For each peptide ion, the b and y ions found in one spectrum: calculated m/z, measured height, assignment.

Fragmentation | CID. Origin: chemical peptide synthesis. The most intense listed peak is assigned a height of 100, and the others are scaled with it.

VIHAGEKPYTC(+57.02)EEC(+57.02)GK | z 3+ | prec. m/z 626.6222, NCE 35
350.219 21 b3
364.165 6 y3
416.737 3 b8²⁺
421.256 9 b4
493.208 6 y4
498.269 6 b9²⁺
548.793 6 b10²⁺
572.226 27 y9²⁺
607.320 12 b6
636.273 6 y10²⁺
729.305 61 y12²⁺
735.415 9 b7
757.851 6 b13²⁺
764.824 100 y13²⁺
782.281 9 y6
833.353 70 y14²⁺
837.866 9 b14²⁺
866.377 6 b15²⁺
883.328 9 y7
889.895 3 y15²⁺
1143.445 9 y9

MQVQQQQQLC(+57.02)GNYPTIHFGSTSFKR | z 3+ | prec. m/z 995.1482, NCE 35
359.175 10 b3
450.282 3 y3
465.246 3 y8²⁺
487.233 6 b4
533.775 43 y9²⁺
537.314 5 y4
590.317 12 y10²⁺
615.292 9 b5
638.362 7 y5
640.841 6 y11²⁺
689.367 94 y12²⁺
725.394 10 y6
743.350 8 b6
770.899 31 y13²⁺
782.416 45 y7
827.920 14 y14²⁺
856.431 63 y15²⁺
871.409 14 b7
929.484 52 y8
936.446 72 y16²⁺
999.468 1 b8
1027.980 5 b17²⁺
1057.018 35 y18²⁺
1066.543 24 y9
1101.515 7 b18²⁺
1112.552 57 b9
1121.047 47 y19²⁺
1130.025 3 b19²⁺
1173.541 2 b20²⁺
1179.627 5 y10
1185.076 17 y20²⁺
1249.106 70 y21²⁺
1267.581 2 b22²⁺
1272.582 7 b10
1280.675 3 y11
1313.135 79 y22²⁺
1329.604 2 b11
1362.669 100 y23²⁺
1377.727 15 y12
1405.163 1 b24²⁺
1426.698 2 y24²⁺
1443.647 5 b12
1540.791 2 y13
1606.710 12 b13
1917.895 2 b16

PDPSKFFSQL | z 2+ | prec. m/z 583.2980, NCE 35
213.087 34 b2
260.160 4 y2
310.140 1 b3
347.193 6 y3
397.172 3 b4
428.732 3 y7²⁺
453.721 2 b8²⁺
477.258 88 y8²⁺
494.261 8 y4
517.751 25 b9²⁺
525.267 12 b5
534.772 3 y9²⁺
641.329 6 y5
672.335 7 b6
769.424 2 y6
819.404 11 b7
856.456 3 y7
906.436 4 b8
953.509 100 y8
1034.494 2 b9
1068.536 4 y9

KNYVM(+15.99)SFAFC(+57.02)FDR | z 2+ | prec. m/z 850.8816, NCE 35
243.145 2 b2
290.146 4 y2
370.176 1 b6²⁺
406.208 10 b3
437.214 9 y3
443.710 4 b7²⁺
479.229 2 b8²⁺
481.713 1 y7²⁺
505.277 17 b4
525.229 1 y8²⁺
552.763 2 b9²⁺
597.245 49 y4
598.747 13 y9²⁺
632.778 2 b10²⁺
648.281 5 y10²⁺
652.312 10 b5
706.312 6 b11²⁺
729.813 6 y11²⁺
739.344 6 b6
744.313 68 y5
786.834 30 y12²⁺
815.350 89 y6
886.413 12 b7
957.450 16 b8
962.419 40 y7
1049.451 100 y8
1104.518 16 b9
1196.486 91 y9
1264.549 6 b10
1295.555 40 y10
1411.617 2 b11
1458.618 39 y11
1526.644 32 b12
1572.661 30 y12

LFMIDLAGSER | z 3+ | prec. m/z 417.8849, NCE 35
175.119 42 y1
224.611 5 y4²⁺
260.130 21 y5²⁺
261.160 37 b2
304.162 16 y2
316.672 13 y6²⁺
374.185 24 y7²⁺
391.194 13 y3
392.200 5 b3
430.727 61 y8²⁺
448.215 100 y4
496.247 63 y9²⁺
505.284 11 b4
519.252 45 y5
569.782 5 y10²⁺
620.311 53 b5
733.395 68 b6
804.432 3 b7

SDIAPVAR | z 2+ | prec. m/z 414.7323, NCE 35
175.119 4 y1
203.066 17 b2
221.642 5 y4²⁺
313.703 18 y6²⁺
316.150 38 b3
387.187 61 b4
442.277 100 y4
513.314 69 y5
626.398 41 y6

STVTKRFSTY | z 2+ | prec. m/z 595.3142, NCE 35
182.081 10 y1
189.087 9 b2
283.129 14 y2
288.155 3 b3
370.161 4 y3
389.203 12 b4
401.216 3 y6²⁺
410.737 9 b7²⁺
451.740 45 y7²⁺
454.253 6 b8²⁺
501.274 100 y8²⁺
504.777 35 b9²⁺
517.298 3 b5
551.798 26 y9²⁺
673.330 77 y5
801.425 44 y6
820.468 24 b7
902.473 88 y7
907.500 13 b8
1001.541 28 y8
1008.547 4 b9

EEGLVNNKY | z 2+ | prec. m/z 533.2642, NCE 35
182.081 21 y1
259.092 4 b2
310.176 11 y2
316.114 2 b3
375.711 1 y6²⁺
404.222 8 y7²⁺
424.219 16 y3
429.198 6 b4
442.727 5 b8²⁺
538.262 14 y4
637.330 100 y5
750.414 3 y6
756.352 2 b7
807.436 22 y7
884.447 10 b8